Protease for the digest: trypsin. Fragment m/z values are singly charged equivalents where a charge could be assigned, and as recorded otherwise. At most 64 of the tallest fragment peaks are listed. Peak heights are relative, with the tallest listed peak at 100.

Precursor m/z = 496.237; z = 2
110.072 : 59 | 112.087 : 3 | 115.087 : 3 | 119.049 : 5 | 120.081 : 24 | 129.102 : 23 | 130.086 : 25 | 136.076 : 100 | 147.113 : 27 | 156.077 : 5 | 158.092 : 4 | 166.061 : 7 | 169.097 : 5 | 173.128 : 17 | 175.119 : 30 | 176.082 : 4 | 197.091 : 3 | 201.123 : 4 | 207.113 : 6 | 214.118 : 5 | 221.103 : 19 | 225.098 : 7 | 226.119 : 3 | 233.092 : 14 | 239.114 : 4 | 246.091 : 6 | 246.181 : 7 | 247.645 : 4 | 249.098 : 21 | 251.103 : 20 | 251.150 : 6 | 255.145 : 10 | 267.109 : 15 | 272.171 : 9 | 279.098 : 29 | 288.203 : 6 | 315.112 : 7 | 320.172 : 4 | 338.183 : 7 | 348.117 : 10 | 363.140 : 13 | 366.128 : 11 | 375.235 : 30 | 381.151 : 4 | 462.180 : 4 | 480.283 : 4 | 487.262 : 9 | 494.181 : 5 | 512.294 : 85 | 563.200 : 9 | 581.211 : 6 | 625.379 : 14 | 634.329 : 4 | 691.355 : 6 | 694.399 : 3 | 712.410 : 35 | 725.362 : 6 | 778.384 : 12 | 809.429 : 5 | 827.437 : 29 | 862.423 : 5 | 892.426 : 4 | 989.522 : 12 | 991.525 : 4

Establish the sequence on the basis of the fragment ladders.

Precursor m/z = 496.237, charge = 2+, neutral mass = 990.459 Da.

Take water plus a proton (19.018) as the start and read the y series from the C-terminus:
y1 147.113: +128.095 = K
y2 246.181: +99.068 = V
y4 480.283: +234.102 = a gap consistent with A + Y, or F + S, or H + P
y6 725.362: +245.079 = a gap consistent with M + N
y7 862.423: +137.061 = H
What is left from the last y ion to MH+: 129.04 = E

For the b series, read from the N-terminus and start from a proton (1.007):
b2 267.109: +266.102 = a gap consistent with E + H
b3 381.151: +114.042 = N

Given the precursor mass, the b ion at 381.151 and the y ion at 480.283 break bonds that are 131.04 apart: M

Result: EHNM<gap 234.102>VK, incomplete where a mass is shown.

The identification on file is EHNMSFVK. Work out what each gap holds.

Gap 234.102 -> SF (234.100)
Its calculated mass is 990.459 Da, and the precursor gives 990.459.

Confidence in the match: 0.99
Matched peaks:
immonium H: 110.072
immonium F: 120.081
y1-18: 129.102
y1-17: 130.086
y1: 147.113
a2: 239.114
y2: 246.181
b2-18: 249.098
b2: 267.109
b3-18: 363.140
b3: 381.151
y4: 480.283
b4-18: 494.181
b5-18: 581.211
y6: 725.362
y7: 862.423